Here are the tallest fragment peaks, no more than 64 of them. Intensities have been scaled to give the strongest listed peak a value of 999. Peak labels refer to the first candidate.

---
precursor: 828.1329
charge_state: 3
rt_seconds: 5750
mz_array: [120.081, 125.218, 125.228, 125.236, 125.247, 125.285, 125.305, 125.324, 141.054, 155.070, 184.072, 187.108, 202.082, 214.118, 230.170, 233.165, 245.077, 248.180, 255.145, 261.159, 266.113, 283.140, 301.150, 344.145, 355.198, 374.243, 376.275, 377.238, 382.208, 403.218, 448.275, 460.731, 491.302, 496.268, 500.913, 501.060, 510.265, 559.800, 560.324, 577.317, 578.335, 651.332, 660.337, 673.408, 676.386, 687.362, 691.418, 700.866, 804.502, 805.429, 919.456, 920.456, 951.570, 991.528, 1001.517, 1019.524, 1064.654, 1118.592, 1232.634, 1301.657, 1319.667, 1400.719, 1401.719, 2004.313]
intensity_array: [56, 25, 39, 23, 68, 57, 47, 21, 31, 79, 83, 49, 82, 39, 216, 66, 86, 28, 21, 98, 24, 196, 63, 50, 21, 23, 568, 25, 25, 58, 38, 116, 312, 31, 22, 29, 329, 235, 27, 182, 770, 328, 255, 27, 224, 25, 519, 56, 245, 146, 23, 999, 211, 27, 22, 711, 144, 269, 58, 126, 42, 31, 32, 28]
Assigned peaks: y1 at 376.275 | y2 at 491.302 | y3 at 578.335 | y4 at 691.418 | y5 at 804.502 | y6 at 951.570 | y7 at 1064.654 | b1 at 377.238 | b2 at 448.275 | b3 at 577.317 | b4 at 676.386 | b5 at 805.429 | b6 at 920.456 | b7 at 1019.524 | b8 at 1118.592 | b9 at 1232.634 | b10 at 1319.667 | y3-H2O at 560.324 | y4-H2O at 673.408 | b7-H2O at 1001.517 | b10-H2O at 1301.657 | b11-H2O at 1400.719 | b11-NH3 at 1401.719 | a7 at 991.528 | NS-H2O internal at 184.072 | SV internal at 187.108 | NS internal at 202.082 | VN internal at 214.118 | LF-CO internal at 233.165 | ED internal at 245.077 | LF internal at 261.159 | VNS-H2O internal at 283.140 | VNS internal at 301.150 | VED internal at 344.145 | LFL internal at 374.243 | immonium F at 120.081 | whole tag at 230.170
Possible identities:
1. [TMT6plex]-FAEVEDVVNSVLFLLSDK[TMT6plex] (near certain, 99%)
Elemental formula: C109[13C]8H186N22[15N]2O34; Error: -0.1 ppm; Intensity explained: 77%; Cleavages seen: 17 of 17; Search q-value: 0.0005

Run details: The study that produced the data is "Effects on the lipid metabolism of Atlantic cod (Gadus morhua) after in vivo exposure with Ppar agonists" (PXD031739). Source species: Gadus morhua. Sample details: material: liver. Protein cleavage by trypsin. MS instrument: Q Exactive | fragmentation: HCD.